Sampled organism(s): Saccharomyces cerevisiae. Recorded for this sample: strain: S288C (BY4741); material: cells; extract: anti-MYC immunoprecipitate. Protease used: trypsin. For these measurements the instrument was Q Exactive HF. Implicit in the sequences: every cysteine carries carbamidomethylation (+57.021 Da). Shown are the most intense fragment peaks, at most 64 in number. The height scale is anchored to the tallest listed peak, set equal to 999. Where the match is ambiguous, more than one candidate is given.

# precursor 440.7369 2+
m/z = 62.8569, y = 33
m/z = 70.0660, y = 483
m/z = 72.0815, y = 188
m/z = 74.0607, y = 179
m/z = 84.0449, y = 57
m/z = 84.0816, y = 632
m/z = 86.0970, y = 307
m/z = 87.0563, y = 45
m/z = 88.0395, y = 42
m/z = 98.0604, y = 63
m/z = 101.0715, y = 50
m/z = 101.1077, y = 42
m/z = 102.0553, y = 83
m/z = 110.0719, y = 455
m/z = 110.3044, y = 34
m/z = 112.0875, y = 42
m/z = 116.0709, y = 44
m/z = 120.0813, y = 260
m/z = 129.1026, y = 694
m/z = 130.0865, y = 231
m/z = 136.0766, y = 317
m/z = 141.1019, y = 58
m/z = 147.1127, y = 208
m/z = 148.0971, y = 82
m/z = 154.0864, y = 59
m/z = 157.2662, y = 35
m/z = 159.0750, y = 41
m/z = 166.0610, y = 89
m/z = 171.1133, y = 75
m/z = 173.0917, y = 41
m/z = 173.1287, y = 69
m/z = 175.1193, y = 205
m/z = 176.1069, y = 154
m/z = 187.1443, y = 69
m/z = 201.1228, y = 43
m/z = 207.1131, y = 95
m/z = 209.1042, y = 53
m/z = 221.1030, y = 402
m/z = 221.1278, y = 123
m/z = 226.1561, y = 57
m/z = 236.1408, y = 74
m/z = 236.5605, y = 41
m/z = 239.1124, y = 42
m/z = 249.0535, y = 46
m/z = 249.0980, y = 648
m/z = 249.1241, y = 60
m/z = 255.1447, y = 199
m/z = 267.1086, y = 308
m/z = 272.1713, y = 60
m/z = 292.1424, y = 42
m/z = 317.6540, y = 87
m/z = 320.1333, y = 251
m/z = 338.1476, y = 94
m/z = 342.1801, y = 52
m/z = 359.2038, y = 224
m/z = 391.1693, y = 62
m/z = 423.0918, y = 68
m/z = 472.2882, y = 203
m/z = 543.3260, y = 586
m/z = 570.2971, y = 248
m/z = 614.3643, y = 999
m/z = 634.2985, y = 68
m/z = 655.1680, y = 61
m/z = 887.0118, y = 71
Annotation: 175.1193 (y1 +R) | 272.1713 (y2 +P) | 359.2038 (y3 +S) | 472.2882 (y4 +L) | 543.3260 (y5 +A) | 614.3643 (y6 +A) | 267.1086 (b2 +EH) | 338.1476 (b3 +A) | 255.1447 (y2-NH3) | 342.1801 (y3-NH3) | 249.0980 (b2-H2O) | 320.1333 (b3-H2O) | 391.1693 (b4-H2O) | 102.0553 (a1) | 239.1124 (a2) | 173.1287 (int(LS-CO)) | 201.1228 (int(LS)) | 209.1042 (int(HA)) | 70.0660 (immonium P) | 84.0449 (immonium E-H2O) | 86.0970 (immonium L/I) | 110.0719 (immonium H) | 112.0875 (immonium R-NH3)
Candidate: EHAALSPR [near certain]
Modifications: none
Monoisotopic mass: 879.4563 Da
Backbone bonds with an ion: 6 of 7
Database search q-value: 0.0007
Protein match: Homocitrate dehydratase, mitochondrial (ACO2, P39533)
Location: 674-681
Order taken from the database: E1-H2